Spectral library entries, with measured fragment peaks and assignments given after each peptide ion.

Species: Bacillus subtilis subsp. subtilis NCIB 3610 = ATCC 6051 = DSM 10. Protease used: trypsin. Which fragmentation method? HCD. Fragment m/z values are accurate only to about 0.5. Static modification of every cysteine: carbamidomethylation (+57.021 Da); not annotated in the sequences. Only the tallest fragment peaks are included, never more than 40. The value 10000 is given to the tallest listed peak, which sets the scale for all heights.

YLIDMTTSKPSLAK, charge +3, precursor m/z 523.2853
```
215.11 (1113)
229.11 (786)
249.17 (3472) "a2"
250.18 (471)
272.09 (2250)
277.11 (901) "b2"
286.20 (554)
290.08 (2174)
345.19 (1689)
352.18 (665)
357.14 (1685)
385.22 (1121)
409.01 (406)
420.77 (886)
428.21 (439)
456.21 (777)
460.20 (2499)
467.24 (718)
474.17 (446)
496.32 (468)
514.97 (2712)
532.63 (809) "y10²⁺"
555.96 (400)
573.23 (5107)
590.15 (1486) "y11²⁺"
614.62 (481)
643.51 (550) "y6"
644.27 (10000)
645.12 (807)
646.22 (720)
647.07 (1028)
672.06 (1401)
728.51 (1134)
730.30 (415) "y7"
757.41 (3757)
831.41 (613) "y8"
858.38 (2874)
932.54 (649) "y9"
991.39 (997)
992.37 (560)
```
ID confidence: 0.99

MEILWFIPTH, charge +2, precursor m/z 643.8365
```
211.17 (767)
215.10 (909)
227.19 (1087)
233.06 (2340) "a2"
242.14 (931)
243.14 (1159) "b2-H2O"
257.25 (993) "y2"
261.11 (7733) "b2"
266.16 (773)
284.14 (2208)
300.15 (1070)
314.36 (817)
336.25 (971) "y3-H2O"
354.15 (10000) "y3"
355.07 (1471) "y3 iso1"
356.14 (890)
361.13 (1058)
369.15 (1166)
372.22 (1045)
374.17 (4770) "b3"
385.08 (948)
397.17 (2377)
447.16 (1246)
467.19 (1713) "y4"
480.20 (1027)
486.93 (805)
498.30 (961)
598.39 (832)
614.27 (2200) "y5"
615.26 (821) "y5 iso1"
616.24 (1193)
626.36 (1860)
627.26 (917)
785.42 (776)
786.40 (817)
800.33 (1964) "y6"
801.37 (976) "y6 iso1"
860.52 (925)
913.51 (1592) "y7"
1060.50 (812)
```
ID confidence: 0.99